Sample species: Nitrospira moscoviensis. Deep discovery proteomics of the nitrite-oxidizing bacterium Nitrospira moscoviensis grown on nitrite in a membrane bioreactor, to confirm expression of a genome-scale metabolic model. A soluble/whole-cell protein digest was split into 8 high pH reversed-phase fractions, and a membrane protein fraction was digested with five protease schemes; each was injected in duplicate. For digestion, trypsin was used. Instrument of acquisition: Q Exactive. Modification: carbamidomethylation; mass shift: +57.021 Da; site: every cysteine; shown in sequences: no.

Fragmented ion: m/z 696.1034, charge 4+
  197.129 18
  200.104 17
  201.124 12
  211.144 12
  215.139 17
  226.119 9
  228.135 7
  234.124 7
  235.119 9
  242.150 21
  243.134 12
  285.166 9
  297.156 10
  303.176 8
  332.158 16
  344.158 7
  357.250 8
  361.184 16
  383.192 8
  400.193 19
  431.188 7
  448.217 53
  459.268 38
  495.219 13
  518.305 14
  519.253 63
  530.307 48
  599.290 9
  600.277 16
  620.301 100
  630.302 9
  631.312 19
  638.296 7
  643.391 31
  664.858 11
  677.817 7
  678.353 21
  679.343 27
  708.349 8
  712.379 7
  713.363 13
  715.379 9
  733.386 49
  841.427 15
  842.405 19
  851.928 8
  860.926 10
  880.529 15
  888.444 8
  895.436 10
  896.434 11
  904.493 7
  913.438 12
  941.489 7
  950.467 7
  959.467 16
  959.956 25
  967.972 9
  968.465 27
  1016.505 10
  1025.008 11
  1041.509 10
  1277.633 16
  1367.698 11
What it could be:
* QRN[+0.9840]AELEAQLAAAHSEASGLLTASGER (favoured)
* Q[+0.9840]RNAELEAQLAAAHSEASGLLTASGER (outside chance)
From protein: Putative Outer membrane protein, OmpA/MotB family (NITMOv2_0198, A0A0K2G6R5); Observed mass: 2780.384 Da
Peak identities (first sequence): 197.13 LT-H2O internal | 200.10 AQ internal | 215.14 LT internal | 242.15 QL internal | 243.13 EL internal | 285.17 b2+ | 344.16 y3-NH3+ | 361.18 y3+ | 400.19 b3+ | 431.19 y4-NH3+ | 448.22 y4+ | 519.25 y5+ | 600.28 b5+ | 620.30 y6+ | 713.36 b6+ | 715.38 y7-H2O+ | 733.39 y7+ | 842.41 b7+ | 860.93 b16++ | 895.44 b8-H2O+ | 896.43 b17++ | 913.44 b8+ | 959.47 b19-H2O++ | 959.96 b19-NH3++ | 968.47 b19++ | 1016.51 b20-NH3++ | 1025.01 b20++ | 1041.51 b9+ | 1277.63 y13+ | 1367.70 b13+